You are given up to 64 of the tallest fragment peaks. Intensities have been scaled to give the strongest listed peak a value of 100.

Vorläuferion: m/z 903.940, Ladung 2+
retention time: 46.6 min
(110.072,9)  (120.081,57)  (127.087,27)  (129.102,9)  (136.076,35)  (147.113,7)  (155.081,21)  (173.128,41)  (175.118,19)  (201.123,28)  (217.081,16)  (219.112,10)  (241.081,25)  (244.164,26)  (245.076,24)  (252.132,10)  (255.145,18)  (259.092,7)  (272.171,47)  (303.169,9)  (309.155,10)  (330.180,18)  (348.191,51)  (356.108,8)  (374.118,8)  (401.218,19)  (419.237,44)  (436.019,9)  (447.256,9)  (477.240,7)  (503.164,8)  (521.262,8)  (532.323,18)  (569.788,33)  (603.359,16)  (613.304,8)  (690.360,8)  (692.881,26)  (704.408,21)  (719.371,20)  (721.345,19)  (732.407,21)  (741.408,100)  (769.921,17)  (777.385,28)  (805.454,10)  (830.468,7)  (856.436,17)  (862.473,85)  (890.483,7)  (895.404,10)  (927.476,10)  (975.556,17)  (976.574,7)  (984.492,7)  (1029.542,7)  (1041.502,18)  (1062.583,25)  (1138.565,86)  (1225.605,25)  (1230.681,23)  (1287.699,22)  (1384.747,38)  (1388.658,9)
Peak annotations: imm. H at 110.07 | imm. F at 120.08 | y1-H2O at 129.10 | imm. Y at 136.08 | y1 at 147.11 | a2 at 173.13 | b2 at 201.12 | y2 at 244.16 | b3-H2O at 330.18 | b3 at 348.19 | b4-H2O at 401.22 | y11^2 at 521.26 | y12^2 at 569.79 | y13^2 at 613.30 | y7 at 719.37 | y15-H2O^2 at 721.35 | y8 at 856.44 | y9 at 927.48 | y10 at 984.49 | y11 at 1041.50 | y12 at 1138.57 | y13 at 1225.61 | y14 at 1388.66
Proposed peptides:
1. SLFAYSPGGAHGMLSSPK [firm, 99%]
Elemental formula: C81H123N21O24S
Monoisotopic mass: 1805.8771 Da
Bonds covered: 12 of 17
Species: Homo sapiens
Order taken from the database: S1-L2, G12-S16

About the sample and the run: The specimen is from Homo sapiens. How were the ions fragmented? By HCD.